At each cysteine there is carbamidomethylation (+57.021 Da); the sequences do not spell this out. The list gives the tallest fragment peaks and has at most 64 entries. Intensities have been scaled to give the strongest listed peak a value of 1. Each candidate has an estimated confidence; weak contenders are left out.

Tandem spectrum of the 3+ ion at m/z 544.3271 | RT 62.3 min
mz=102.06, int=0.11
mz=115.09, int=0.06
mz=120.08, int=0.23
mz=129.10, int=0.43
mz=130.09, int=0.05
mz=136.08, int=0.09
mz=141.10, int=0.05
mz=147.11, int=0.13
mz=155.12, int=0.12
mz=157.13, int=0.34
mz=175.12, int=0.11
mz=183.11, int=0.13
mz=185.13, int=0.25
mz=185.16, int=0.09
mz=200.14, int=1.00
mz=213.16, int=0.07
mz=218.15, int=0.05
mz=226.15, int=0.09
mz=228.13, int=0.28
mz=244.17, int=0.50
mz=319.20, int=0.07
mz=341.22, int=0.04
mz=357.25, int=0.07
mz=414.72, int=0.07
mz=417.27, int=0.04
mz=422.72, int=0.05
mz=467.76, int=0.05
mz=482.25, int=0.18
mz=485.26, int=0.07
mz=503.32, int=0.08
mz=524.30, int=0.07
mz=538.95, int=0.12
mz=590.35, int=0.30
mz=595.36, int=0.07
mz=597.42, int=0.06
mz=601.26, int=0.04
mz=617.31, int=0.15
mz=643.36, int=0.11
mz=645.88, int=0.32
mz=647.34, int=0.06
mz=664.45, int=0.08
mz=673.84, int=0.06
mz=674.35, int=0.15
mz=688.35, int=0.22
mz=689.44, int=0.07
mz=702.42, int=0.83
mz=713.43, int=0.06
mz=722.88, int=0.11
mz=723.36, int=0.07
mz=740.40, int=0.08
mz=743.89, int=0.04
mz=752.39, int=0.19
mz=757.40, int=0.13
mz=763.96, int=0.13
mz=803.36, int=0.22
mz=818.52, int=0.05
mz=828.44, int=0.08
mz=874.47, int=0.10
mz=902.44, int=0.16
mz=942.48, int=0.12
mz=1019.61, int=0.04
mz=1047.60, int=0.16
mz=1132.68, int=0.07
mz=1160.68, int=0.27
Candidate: NILTTRNPGPPILPK - very strong, 99%
Mods: none | Formula: C74H127N21O20 | Calculated monoisotopic mass: 1629.9566 Da | Mass error: +1.7 ppm | Explained intensity: 41% | Bond coverage: 8 of 14 | Order taken from the database: N1-I2, T5-N7, P8-G9, P10-I12
Annotation: y1 +K = 147.11 | y2 +P = 244.17 | y3 +L = 357.25 | y6 +PPI = 664.45 | y8 +PG = 818.52 | y11++ +TRN = 595.36 | y12++ +T = 645.88 | y13++ +L = 702.42 | b2 +NI = 228.13 | b3 +L = 341.22 | y1-H2O = 129.10 | y1-NH3 = 130.09 | y2-H2O = 226.15 | a2 = 200.14
Another precursor seems to contribute: FRLPENANVSAITAK (3+), giving y2 = 218.15 | y3 = 319.20 | y5 = 503.32 | y6 = 590.35 | b5 = 643.36 | b6 = 757.40 | b7 = 828.44 | b8 = 942.48

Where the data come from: Conditions of this sample: material: tempeh; extract: SDS lysate, S-Trap tryptic peptides. Digestion protease: trypsin. How were the spectra acquired? On Orbitrap Exploris 480, using HCD.